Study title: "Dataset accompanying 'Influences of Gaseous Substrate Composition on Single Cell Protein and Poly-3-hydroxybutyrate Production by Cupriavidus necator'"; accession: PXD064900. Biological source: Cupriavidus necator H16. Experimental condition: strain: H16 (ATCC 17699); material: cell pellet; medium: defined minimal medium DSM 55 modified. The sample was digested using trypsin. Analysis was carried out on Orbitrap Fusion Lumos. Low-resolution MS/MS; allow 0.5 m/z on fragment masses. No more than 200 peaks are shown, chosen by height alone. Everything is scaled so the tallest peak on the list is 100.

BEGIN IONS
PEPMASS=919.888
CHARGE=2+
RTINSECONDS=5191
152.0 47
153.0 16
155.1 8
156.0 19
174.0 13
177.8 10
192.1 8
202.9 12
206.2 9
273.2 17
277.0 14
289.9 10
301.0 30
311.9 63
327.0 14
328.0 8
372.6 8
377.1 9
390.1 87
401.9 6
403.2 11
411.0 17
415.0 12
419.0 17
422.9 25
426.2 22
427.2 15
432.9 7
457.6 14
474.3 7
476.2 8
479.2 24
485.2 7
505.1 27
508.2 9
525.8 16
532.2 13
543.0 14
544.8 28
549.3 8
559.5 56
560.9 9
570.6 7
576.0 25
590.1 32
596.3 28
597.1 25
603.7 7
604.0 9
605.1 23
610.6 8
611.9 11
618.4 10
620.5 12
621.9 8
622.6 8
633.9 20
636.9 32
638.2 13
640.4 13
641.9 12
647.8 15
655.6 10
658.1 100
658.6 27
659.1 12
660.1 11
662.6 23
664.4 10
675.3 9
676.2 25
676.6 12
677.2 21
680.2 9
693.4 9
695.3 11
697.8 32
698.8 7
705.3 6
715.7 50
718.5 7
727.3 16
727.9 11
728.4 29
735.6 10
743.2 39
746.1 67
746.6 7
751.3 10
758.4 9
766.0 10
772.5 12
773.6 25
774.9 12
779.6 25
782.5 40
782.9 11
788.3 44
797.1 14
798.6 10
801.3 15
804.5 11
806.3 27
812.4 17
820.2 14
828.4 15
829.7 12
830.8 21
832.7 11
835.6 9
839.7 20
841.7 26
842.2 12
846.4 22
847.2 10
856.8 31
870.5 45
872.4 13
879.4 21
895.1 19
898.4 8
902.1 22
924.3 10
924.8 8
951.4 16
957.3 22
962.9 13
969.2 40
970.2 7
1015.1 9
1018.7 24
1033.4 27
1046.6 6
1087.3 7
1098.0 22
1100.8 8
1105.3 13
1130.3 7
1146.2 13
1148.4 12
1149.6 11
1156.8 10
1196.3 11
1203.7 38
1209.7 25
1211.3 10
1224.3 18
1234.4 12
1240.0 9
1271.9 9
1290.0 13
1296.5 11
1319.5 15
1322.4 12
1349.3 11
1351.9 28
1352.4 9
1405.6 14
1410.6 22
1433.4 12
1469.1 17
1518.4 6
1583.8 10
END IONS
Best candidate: QESFNSIYM[Oxidation]M[Oxidation]ADSGAR
Confidence: high
Modifications: oxidation on M9 and oxidation on M10
Chemical formula: C75H115N21O29S2
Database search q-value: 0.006
Source protein: DNA-directed RNA polymerase subunit beta' (rpoC, Q0K607)
Residues: 722-737
Neutral mass: 1837.761 Da
Explained peaks: 327.0 -> b3-H2O | 390.1 -> y4 | 474.3 -> b4-H2O | 505.1 -> y5 | 675.3 -> b6-H2O | 676.2 -> b6-NH3 | 705.3 -> y7-H2O | 788.3 -> b7-H2O | 806.3 -> b7 | 870.5 -> y8 | 951.4 -> b8-H2O | 1033.4 -> y9 | 1518.4 -> b13-H2O